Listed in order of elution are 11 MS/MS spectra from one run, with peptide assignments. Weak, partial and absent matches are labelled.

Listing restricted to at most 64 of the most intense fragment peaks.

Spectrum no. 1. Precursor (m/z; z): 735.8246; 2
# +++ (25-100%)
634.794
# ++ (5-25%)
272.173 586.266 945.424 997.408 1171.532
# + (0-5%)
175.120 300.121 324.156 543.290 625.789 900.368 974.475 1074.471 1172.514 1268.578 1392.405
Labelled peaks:
y1+: 175.120
y2+: 272.173
b3+: 300.121
internal PPE: 324.156
y5+: 543.290
y11++: 586.266
y12-H2O++: 625.789
y12++: 634.794
y9+: 945.424
y10+: 1074.471
y11+: 1171.532
y12+: 1268.578
Top hit: SDPPEGSEEAAEPR
Confidence: very high, 99%
Matched intensity: 91%
Bond coverage: 7 of 13
Source protein: Cip1-interacting zinc finger protein (CIZ1, Q9ULV3)
Residues: 209-222

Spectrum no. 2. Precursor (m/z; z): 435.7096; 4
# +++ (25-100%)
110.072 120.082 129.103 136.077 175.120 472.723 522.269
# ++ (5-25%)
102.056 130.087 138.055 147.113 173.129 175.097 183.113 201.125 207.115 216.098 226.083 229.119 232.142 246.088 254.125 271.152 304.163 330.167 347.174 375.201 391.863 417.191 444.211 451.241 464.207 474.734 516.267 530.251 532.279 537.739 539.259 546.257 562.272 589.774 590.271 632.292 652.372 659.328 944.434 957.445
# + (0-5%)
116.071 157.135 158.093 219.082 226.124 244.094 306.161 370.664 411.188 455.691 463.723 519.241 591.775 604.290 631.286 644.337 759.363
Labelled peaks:
imm(E): 102.056
imm(H): 110.072
imm(F): 120.082
y1-NH3+: 158.093
y1+: 175.120
internal QS: 216.098
b2-NH3+: 254.125
b2+: 271.152
y2+: 304.163
y5++: 330.167
y3+: 375.201
b3-NH3+: 417.191
y7++: 444.211
y8-NH3++: 464.207
y8++: 472.723
y4+: 522.269
y9-NH3++: 537.739
y9++: 546.257
b4+: 562.272
y10++: 589.774
y5+: 659.328
y8+: 944.434
Top hit: NRYQSFGNNHFAER
Confidence: very high, 99%
Matched intensity: 53%
Bond coverage: 10 of 13
Source protein: UDP-glucuronosyltransferase 1A6 (UGT1A6, P19224)
Residues: 89-102

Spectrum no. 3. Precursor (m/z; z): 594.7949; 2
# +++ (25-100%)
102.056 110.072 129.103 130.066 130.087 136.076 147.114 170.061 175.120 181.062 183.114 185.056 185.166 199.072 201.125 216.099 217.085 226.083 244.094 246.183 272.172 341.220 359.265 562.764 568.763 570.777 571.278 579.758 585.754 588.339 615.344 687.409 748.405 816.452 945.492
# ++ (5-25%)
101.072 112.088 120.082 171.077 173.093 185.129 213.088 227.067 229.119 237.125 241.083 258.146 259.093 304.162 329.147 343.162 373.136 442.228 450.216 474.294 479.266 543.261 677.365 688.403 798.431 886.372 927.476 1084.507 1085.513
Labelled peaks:
imm(E): 102.056
y1-H2O+: 129.103
y1-NH3+: 130.087
y1+: 147.114
a2+: 216.099
b2-H2O+: 226.083
b2-NH3+: 227.067
b2+: 244.094
y2+: 246.183
internal VNN[Deamidated]: 329.147
internal EVN: 343.162
y3+: 359.265
b3+: 373.136
y4+: 474.294
y5+: 588.339
y6+: 687.409
y7+: 816.452
y8-H2O+: 927.476
y8+: 945.492
Top hit: NEEEVNN[Deamidated]LVK
Confidence: high, 95%
Matched intensity: 43%
Bond coverage: 8 of 9
Source protein: Peroxisomal trans-2-enoyl-CoA reductase (PECR, Q9BY49)
Residues: 83-92

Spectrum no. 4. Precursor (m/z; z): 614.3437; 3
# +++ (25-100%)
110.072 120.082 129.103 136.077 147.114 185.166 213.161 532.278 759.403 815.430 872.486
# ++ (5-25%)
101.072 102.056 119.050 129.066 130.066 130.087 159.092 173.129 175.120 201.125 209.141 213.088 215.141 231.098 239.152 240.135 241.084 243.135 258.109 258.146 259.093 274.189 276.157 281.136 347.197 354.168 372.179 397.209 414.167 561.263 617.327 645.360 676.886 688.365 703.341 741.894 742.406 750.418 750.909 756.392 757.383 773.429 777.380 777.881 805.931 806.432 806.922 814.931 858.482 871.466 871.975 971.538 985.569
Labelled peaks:
imm(Q): 101.072
imm(E): 102.056
y1-H2O+: 129.103
y2-NH3++: 130.066
y1-NH3+: 130.087
y1+: 147.114
a2+: 185.166
b2+: 213.161
y2-H2O+: 258.146
y2+: 276.157
y3+: 347.197
internal LEE-H2O: 354.168
internal LEE: 372.179
y5+: 532.278
y6+: 645.360
y12-H2O++: 676.886
y13-NH3++: 741.894
y13++: 750.418
y7-NH3+: 756.392
y7+: 773.429
y14-H2O++: 805.931
y14-NH3++: 806.432
y14++: 814.931
y14++ iso1: 815.430
y15++: 871.466
y15++ iso1: 871.975
y8+: 872.486
y9+: 985.569
Top hit: VLEEEQKLVQLGQAEK
Confidence: very high, 99%
Matched intensity: 53%
Bond coverage: 11 of 15
Source protein: Ubiquinone biosynthesis protein COQ9, mitochondrial (COQ9, O75208)
Residues: 160-175

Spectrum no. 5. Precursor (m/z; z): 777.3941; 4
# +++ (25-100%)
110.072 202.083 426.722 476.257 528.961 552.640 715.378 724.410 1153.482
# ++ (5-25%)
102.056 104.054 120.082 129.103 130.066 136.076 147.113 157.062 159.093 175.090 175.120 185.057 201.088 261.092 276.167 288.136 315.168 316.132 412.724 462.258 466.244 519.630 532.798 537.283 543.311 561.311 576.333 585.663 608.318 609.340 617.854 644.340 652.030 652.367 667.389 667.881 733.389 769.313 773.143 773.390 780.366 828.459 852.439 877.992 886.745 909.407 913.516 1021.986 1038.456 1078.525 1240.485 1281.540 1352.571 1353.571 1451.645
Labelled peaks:
imm(E): 102.056
imm(H): 110.072
imm(Y): 136.076
y1+: 175.120
internal EA: 201.088
b8++: 426.722
y3+: 466.244
b9++: 476.257
b15+++: 528.961
b10++: 532.798
y4+: 537.283
b16+++: 552.640
b11++: 561.311
b17+++: 585.663
y5+: 608.318
b18+++: 609.340
b12++: 617.854
b6+: 644.340
b19+++: 652.030
b19+++ iso1: 652.367
b13++: 667.389
b7+: 715.378
b14++: 724.410
b21+++: 733.389
prec-NH3++++: 773.143
prec-NH3++++ iso1: 773.390
y7+: 780.366
b16++: 828.459
b8+: 852.439
b17++: 877.992
y8+: 909.407
b18++: 913.516
y19++: 1021.986
y9+: 1038.456
y20++: 1078.525
y10+: 1153.482
y11+: 1281.540
y12+: 1352.571
y12+ iso1: 1353.571
y13+: 1451.645
Top hit: RLSGTEAHVLGLVNHAVAQN[Deamidated]EEGDAAYQR
Confidence: high, 95%
Matched intensity: 74%
Bond coverage: 21 of 28
Source protein: Enoyl-CoA hydratase domain-containing protein 2, mitochondrial (ECHDC2, Q86YB7)
Residues: 195-223

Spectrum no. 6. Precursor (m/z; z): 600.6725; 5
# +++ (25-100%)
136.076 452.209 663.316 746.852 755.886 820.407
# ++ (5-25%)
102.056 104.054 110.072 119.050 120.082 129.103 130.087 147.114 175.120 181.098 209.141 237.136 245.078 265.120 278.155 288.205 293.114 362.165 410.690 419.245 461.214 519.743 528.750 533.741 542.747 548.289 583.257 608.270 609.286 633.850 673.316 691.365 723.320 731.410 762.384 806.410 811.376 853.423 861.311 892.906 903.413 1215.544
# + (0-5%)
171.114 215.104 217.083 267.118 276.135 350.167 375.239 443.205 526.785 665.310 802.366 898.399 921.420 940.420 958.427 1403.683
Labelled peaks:
imm(E): 102.056
imm(M): 104.054
imm(H): 110.072
imm(F): 120.082
y1-H2O+: 129.103
y1-NH3+: 130.087
imm(Y): 136.076
y1+: 147.114
internal TY: 265.120
internal FQ: 276.135
y2+: 278.155
internal YE: 293.114
b7++: 362.165
b8++: 410.690
b9-H2O++: 452.209
b9++: 461.214
b10-H2O++: 533.741
b10++: 542.747
b11++: 608.270
y10++: 609.286
y11++: 673.316
b7+: 723.320
y12++: 746.852
y20+++: 802.366
y13++: 811.376
y14++: 892.906
y8+: 898.399
b9-H2O+: 903.413
b9+: 921.420
y15++: 958.427
Top hit: N[Deamidated]HRDAGAPTYMYEFQYRPSFSSDMK
Confidence: very high, 99%
Matched intensity: 57%
Bond coverage: 13 of 24
Source protein: Liver carboxylesterase 1 (CES1, P23141)
Residues: 436-460

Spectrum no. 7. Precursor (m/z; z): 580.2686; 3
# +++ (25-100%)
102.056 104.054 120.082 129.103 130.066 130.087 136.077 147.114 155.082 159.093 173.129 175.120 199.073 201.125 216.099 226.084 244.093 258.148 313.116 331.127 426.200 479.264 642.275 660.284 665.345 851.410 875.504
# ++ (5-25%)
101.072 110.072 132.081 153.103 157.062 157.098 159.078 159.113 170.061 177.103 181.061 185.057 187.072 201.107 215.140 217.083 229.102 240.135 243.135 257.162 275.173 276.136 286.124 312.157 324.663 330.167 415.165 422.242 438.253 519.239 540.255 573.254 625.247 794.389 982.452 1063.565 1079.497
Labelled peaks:
imm(Q): 101.072
imm(E): 102.056
imm(M): 104.054
imm(F): 120.082
y1-H2O+: 129.103
y1-NH3+: 130.087
y1+: 147.114
internal GE-CO: 159.078
imm(W): 159.093
internal SL-CO: 173.129
internal GE: 187.072
internal ES-H2O: 199.073
internal PM-CO: 201.107
internal SL: 201.125
internal LE-CO: 215.140
a2+: 216.099
internal ES: 217.083
b2-H2O+: 226.084
internal PM: 229.102
y4++: 240.135
internal LE: 243.135
b2+: 244.093
y2-H2O+: 257.162
y2-NH3+: 258.148
y2+: 275.173
internal FQ: 276.136
internal PMG: 286.124
internal ESL-H2O: 312.157
b3-H2O+: 313.116
y5-NH3++: 324.663
internal ESL: 330.167
b3+: 331.127
internal PMGE: 415.165
y3+: 422.242
y4+: 479.264
internal WGFQ: 519.239
y9++: 540.255
b5+: 573.254
b6-H2O+: 642.275
b6+: 660.284
y5+: 665.345
y6+: 794.389
y7+: 851.410
y8+: 982.452
y9+: 1079.497
Top hit: NESLESPMGEWGFQK
Confidence: very high, 99%
Matched intensity: 75%
Bond coverage: 12 of 14
Source protein: Starch-binding domain-containing protein 1 (STBD1, O95210)
Residues: 143-157

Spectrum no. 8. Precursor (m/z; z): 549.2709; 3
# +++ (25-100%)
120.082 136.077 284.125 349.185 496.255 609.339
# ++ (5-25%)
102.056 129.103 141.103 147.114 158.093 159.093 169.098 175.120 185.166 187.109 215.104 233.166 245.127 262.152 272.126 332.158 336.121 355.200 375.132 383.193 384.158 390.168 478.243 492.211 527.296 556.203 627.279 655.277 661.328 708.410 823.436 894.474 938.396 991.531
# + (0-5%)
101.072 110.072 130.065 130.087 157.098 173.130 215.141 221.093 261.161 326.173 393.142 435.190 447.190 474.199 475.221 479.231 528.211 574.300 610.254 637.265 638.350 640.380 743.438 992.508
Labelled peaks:
imm(F): 120.082
a2+: 129.103
imm(Y): 136.077
internal PA-CO: 141.103
b2+: 157.098
y1-NH3+: 158.093
internal PA: 169.098
y1+: 175.120
internal DV-CO: 187.109
internal DV: 215.104
internal YG: 221.093
internal LF-CO: 233.166
y2-NH3+: 245.127
internal LF: 261.161
y2+: 262.152
b3+: 272.126
internal PAD: 284.125
y3-NH3+: 332.158
internal GDY: 336.121
y3+: 349.185
internal PADV: 383.193
internal YGY: 384.158
internal GDYG: 393.142
b4+: 435.190
internal YPAD: 447.190
b5-H2O+: 474.199
y4-H2O+: 478.243
y4-NH3+: 479.231
b5+: 492.211
y4+: 496.255
y5+: 609.339
a6+: 627.279
b6-H2O+: 637.265
b6+: 655.277
y6+: 708.410
y7+: 823.436
y8+: 894.474
b9+: 938.396
y9+: 991.531
Top hit: VGDYGYPADVLFSSR
Confidence: very high, 99%
Matched intensity: 82%
Bond coverage: 13 of 14
Source protein: Flavin-containing monooxygenase 5 (FMO5, P49326)
Residues: 225-239

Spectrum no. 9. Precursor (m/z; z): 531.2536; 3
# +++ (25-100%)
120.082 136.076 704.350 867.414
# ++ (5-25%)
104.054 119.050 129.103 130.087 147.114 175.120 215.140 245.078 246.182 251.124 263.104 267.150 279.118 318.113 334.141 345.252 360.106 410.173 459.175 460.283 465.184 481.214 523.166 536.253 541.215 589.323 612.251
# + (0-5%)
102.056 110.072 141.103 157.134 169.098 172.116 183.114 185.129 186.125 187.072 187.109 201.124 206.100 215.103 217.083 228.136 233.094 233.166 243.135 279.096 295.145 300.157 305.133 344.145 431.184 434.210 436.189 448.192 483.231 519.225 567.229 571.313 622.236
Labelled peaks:
imm(E): 102.056
imm(M): 104.054
imm(F): 120.082
y1-H2O+: 129.103
y1-NH3+: 130.087
imm(Y): 136.076
y1+: 147.114
internal AL-CO: 157.134
internal AL: 185.129
internal DA: 187.072
internal DV-CO: 187.109
internal DV: 215.103
internal DE-CO: 217.083
internal DE: 245.078
y2+: 246.182
a2+: 251.124
internal FD: 263.104
internal FF-CO: 267.150
b2+: 279.118
internal FF: 295.145
internal DAL: 300.157
internal FDA: 334.141
internal EDV: 344.145
y3+: 345.252
internal DED: 360.106
internal FFD: 410.173
y7++: 434.210
internal DEDV: 459.175
y4+: 460.283
internal FFDA: 481.214
internal YDED: 523.166
b4+: 541.215
y5-H2O+: 571.313
y5+: 589.323
b5+: 612.251
y6+: 704.350
y7+: 867.414
Top hit: MFFDALYDEDVVK
Confidence: very high, 99%
Matched intensity: 80%
Bond coverage: 10 of 12
Source protein: Eukaryotic translation initiation factor 4 gamma 1 (EIF4G1, Q04637)
Residues: 1544-1556

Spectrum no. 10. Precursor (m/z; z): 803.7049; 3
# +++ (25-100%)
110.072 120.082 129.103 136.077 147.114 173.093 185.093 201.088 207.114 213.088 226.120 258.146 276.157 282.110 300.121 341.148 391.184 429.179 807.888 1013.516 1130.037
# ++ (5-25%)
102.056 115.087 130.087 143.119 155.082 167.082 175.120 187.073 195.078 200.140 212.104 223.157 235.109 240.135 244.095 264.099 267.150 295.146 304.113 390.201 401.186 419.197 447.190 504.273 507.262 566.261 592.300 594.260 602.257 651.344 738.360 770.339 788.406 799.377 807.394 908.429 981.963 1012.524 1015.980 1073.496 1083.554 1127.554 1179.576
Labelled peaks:
imm(E): 102.056
imm(H): 110.072
imm(F): 120.082
y1-H2O+: 129.103
y1-NH3+: 130.087
y1+: 147.114
a2+: 185.093
b2-H2O+: 195.078
internal SF-CO: 207.114
internal NP: 212.104
b2+: 213.088
internal PQ: 226.120
internal SF: 235.109
internal QD: 244.095
y2-H2O+: 258.146
internal FF-CO: 267.150
y2+: 276.157
b3-H2O+: 282.110
internal FF: 295.146
b3+: 300.121
internal PQD: 341.148
y3+: 391.184
a4+: 419.197
b4-H2O+: 429.179
b4+: 447.190
y4+: 504.273
y8++: 507.262
a5+: 566.261
b5+: 594.260
y5+: 651.344
internal PQHFLN[Deamidated]: 738.360
y6+: 788.406
y13-NH3++: 799.377
y13++: 807.888
y15++: 908.429
y16++: 981.963
y8+: 1013.516
y9+: 1127.554
Top hit: DPSFFSNPQDFNPQHFLN[Deamidated]EK
Confidence: very high, 99%
Matched intensity: 71%
Bond coverage: 13 of 19
Source protein: Cytochrome P450 2A6 (CYP2A6, P11509)
Residues: 401-420

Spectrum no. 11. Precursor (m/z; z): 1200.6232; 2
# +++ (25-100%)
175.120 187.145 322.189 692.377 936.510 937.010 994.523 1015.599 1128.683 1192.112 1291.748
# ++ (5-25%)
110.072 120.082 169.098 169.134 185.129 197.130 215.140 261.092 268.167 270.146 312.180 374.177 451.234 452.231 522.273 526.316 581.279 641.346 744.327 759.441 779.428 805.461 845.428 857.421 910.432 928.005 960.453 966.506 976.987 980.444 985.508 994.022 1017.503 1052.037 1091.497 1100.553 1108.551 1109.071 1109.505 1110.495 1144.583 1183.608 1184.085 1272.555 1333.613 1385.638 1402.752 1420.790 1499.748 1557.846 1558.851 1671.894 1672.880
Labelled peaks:
imm(H): 110.072
imm(F): 120.082
y1+: 175.120
b2+: 185.129
y2+: 322.189
y3+: 451.234
internal SLNH: 452.231
y4+: 522.273
y6+: 692.377
y13++: 779.428
y7+: 805.461
y16-NH3++: 928.005
y16++: 936.510
y16++ iso1: 937.010
b18-H2O++: 966.506
b9+: 980.444
y17-NH3++: 985.508
y17++: 994.022
y17++ iso1: 994.523
y9+: 1015.599
y19++: 1108.551
y10+: 1128.683
prec-NH3++: 1192.112
b11+: 1272.555
y11+: 1291.748
b12+: 1385.638
y12+: 1420.790
y13+: 1557.846
y13+ iso1: 1558.851
y14+: 1671.894
Top hit: IANDN[Deamidated]SLNHEYLPILGLAEFR
Confidence: moderate, 80%
Not ruled out: IANDNSLN[Deamidated]HEYLPILGLAEFR (very low, 20%)
Too few site-determining ions to place the modification firmly.
Source protein: Aspartate aminotransferase, cytoplasmic (GOT1, P17174)
Residues: 61-81

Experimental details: Organism(s): Homo sapiens. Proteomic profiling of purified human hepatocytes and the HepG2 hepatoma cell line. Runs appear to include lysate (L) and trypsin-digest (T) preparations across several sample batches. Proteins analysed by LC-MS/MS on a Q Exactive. Experimental condition: method: Q Exactive, LC-MS/MS. The digestion used trypsin. Fragmented using HCD.